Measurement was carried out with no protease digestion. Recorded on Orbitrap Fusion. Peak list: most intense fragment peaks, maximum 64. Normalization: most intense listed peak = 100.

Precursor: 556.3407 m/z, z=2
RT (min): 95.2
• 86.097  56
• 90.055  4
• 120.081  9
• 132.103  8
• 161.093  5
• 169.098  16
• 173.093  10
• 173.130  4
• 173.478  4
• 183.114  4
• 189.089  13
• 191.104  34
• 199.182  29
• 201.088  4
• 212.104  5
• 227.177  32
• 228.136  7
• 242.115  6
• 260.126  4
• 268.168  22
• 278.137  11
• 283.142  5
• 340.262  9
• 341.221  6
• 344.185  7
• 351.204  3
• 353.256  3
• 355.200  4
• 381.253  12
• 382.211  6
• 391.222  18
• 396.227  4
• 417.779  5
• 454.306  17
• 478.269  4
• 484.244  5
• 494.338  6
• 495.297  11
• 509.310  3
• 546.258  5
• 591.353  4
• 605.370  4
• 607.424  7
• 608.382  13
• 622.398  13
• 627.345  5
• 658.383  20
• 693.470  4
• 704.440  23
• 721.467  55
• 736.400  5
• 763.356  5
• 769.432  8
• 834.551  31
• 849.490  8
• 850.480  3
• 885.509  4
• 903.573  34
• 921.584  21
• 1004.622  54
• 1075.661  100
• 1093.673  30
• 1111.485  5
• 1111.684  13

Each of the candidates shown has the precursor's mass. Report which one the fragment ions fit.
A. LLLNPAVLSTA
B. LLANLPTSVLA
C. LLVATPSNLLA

A, LLLNPAVLSTA.

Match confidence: 99%
What each peak is: 86.097: imm L/I | 90.055: y1+ | 161.093: int. ST-CO | 169.098: int. PA | 173.093: y2-H2O+ | 189.089: int. ST | 191.104: y2+ | 199.182: a2+ | 212.104: int. NP | 227.177: b2+ | 228.136: int. LN | 260.126: y3-H2O+ | 268.168: int. PAV | 278.137: y3+ | 283.142: int. NPA | 340.262: b3+ | 341.221: int. LLN | 381.253: int. PAVL | 382.211: int. NPAV | 391.222: y4+ | 396.227: int. LNPA | 454.306: b4+ | 605.370: b6-NH3+ | 622.398: b6+ | 658.383: y7+ | 693.470: a7+ | 704.440: b7-NH3+ | 721.467: b7+ | 834.551: b8+ | 885.509: y9+ | 903.573: b9-H2O+ | 921.584: b9+ | 1004.622: b10-H2O+ | 1111.684: parent+